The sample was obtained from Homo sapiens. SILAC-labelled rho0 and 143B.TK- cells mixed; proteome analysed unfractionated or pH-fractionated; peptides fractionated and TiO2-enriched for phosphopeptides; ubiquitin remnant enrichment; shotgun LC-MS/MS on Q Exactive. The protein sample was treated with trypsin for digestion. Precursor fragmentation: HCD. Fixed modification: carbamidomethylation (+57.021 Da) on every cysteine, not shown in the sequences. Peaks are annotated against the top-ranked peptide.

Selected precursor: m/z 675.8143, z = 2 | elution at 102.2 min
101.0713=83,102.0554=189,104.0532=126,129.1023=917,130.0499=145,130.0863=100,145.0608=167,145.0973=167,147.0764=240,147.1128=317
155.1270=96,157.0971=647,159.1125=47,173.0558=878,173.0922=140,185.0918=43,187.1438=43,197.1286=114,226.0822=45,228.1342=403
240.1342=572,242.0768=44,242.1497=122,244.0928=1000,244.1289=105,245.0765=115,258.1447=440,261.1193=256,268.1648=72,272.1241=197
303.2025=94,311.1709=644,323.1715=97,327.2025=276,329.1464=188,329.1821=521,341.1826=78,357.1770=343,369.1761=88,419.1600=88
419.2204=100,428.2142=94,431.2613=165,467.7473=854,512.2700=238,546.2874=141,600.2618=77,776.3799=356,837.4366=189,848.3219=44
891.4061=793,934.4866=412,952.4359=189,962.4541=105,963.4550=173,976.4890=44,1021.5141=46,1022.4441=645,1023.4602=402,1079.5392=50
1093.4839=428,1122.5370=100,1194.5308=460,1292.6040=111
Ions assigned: y1+ +K = 147.1128, y3+ +GV = 303.2025, y4+ +Q = 431.2613, y5+ +D = 546.2874, y7+ +TE = 776.3799, y8+ +D = 891.4061, y9+ +M = 1022.4441, y10+ +A = 1093.4839, y11+ +T = 1194.5308, b1+ +(carb)-I = 157.0971, b2+ +T = 258.1447, b3+ +A = 329.1821, y1-NH3+ = 130.0863, b2-H2O+ = 240.1342, b3-H2O+ = 311.1709, a1+ = 129.1023, int(TA-CO) = 145.0973, int(TA) = 173.0922, int(DQ) = 244.0928, int(ED) = 245.0765, int(TAMD) = 419.1600, imm(Q) = 101.0713, imm(E) = 102.0554, imm(M) = 104.0532
Shortlist:
#1 (carb)-ITAMDTEDQGVK	99%
Mods: carbamylation on the N-terminus | Molecular formula: C54H91N15O23S | Theoretical neutral mass: 1349.6133 Da | Precursor mass error: +0.6 ppm | Backbone bonds with an ion: 9 of 11 | From protein: Ran-binding protein 3 (RANBP3, Q9H6Z4) | Residues: 475-486 | Taxon: Homo sapiens | Order not shown by the fragments: T6-E7, G10-V11